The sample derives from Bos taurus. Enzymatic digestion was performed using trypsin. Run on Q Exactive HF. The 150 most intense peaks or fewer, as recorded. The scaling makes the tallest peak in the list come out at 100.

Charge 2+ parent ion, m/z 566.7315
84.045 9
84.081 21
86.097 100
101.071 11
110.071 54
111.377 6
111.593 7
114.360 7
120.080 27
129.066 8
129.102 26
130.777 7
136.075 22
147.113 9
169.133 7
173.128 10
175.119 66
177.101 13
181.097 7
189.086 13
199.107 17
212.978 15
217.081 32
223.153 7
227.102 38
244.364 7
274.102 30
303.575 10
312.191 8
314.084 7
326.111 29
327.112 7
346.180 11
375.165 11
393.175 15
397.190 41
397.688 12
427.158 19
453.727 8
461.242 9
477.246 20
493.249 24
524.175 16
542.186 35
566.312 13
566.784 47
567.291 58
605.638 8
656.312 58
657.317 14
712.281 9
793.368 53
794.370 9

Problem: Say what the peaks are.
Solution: 86.097 (imm(L/I)); 175.119 (y1); 542.186 (y4); 217.081 (b2); 274.102 (b3); 326.111 (y2); 120.080 (imm(F)); 427.158 (y3); 524.175 (y4-H2O); 189.086 (a2); 712.281 (y6); 327.112 (y2 M+1)

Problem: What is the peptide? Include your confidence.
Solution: TDGFGIDTC(triox)R
Conf.: high, 90%
Next best: none close

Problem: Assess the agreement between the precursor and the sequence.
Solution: Against the calculated m/z of 566.7324, the error is -1.6 ppm.

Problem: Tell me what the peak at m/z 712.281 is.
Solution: Assignment for m/z 712.281: y6, i.e. the last 6 residues (GIDTCR), charge 1+.

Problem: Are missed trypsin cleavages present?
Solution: None present.